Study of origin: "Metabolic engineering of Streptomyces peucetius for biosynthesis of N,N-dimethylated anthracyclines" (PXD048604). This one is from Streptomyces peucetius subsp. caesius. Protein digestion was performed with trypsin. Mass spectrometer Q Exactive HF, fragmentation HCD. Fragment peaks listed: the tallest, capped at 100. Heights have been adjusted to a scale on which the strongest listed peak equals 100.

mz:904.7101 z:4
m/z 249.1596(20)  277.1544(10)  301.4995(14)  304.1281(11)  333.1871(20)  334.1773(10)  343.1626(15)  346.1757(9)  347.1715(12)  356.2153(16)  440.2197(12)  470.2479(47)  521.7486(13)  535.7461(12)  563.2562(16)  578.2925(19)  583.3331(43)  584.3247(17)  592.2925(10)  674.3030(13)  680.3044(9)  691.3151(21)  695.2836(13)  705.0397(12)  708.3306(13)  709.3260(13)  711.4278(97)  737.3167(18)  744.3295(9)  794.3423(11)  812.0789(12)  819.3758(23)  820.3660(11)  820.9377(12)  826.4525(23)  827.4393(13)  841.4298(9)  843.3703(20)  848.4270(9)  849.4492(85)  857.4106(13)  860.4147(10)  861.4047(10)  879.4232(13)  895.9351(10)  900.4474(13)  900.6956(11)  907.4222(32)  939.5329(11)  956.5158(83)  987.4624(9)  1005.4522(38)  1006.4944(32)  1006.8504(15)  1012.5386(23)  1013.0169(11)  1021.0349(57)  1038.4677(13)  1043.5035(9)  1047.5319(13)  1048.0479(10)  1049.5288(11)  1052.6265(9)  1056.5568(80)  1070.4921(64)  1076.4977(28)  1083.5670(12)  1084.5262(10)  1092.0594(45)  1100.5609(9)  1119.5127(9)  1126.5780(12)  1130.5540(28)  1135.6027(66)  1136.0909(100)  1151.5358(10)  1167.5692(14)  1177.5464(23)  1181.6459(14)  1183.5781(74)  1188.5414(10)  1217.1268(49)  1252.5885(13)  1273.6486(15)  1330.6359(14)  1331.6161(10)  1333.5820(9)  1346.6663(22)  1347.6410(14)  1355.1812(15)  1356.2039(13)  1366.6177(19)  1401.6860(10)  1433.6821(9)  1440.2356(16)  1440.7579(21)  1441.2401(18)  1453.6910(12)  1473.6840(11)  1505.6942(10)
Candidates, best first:
- VQDEAGHGLYLYSAAETLGTSRDELLDKLHTGR, confident
Chemical formula: C156H247N45O54
Error: +4.1 ppm
Intensity explained: 60%
Backbone bonds with an ion: 21 of 32
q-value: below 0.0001
Observed mass: 3614.811 Da
Residues whose order the peaks leave open: V1-D3, E4-H7, T17-L18, T20-D23, T31-R33
Peak labels: LY-CO internal at 249.1596, LY internal at 277.1544, y3 at 333.1871, GLY internal at 334.1773, b3 at 343.1626, y6++ at 356.2153, YLY internal at 440.2197, y4 at 470.2479, b10++ at 535.7461, y5 at 583.3331, b11++ at 592.2925, b13-H2O++ at 708.3306, a7 at 709.3260, y6 at 711.4278, b7 at 737.3167, b14-NH3++ at 744.3295, b8 at 794.3423, y14++ at 820.9377, y7 at 826.4525, y15++ at 849.4492, prec-NH3++++ at 900.4474, prec-NH3++++ M+1 at 900.6956, b9 at 907.4222, y8 at 939.5329, y17++ at 956.5158, y18-NH3++ at 1012.5386, y18++ at 1021.0349, y19-H2O++ at 1047.5319, y19-NH3++ at 1048.0479, b29+++ at 1049.5288, y9 at 1052.6265, y19++ at 1056.5568, b10 at 1070.4921, y20-NH3++ at 1083.5670, y20++ at 1092.0594, y21-H2O++ at 1126.5780, y21++ at 1135.6027, b22-H2O++ at 1151.5358, y10 at 1181.6459, b11 at 1183.5781, y22++ at 1217.1268, y23++ at 1273.6486, b25-NH3++ at 1330.6359, y24-NH3++ at 1346.6663, y24++ at 1355.1812, b13 at 1433.6821, y26++ at 1440.2356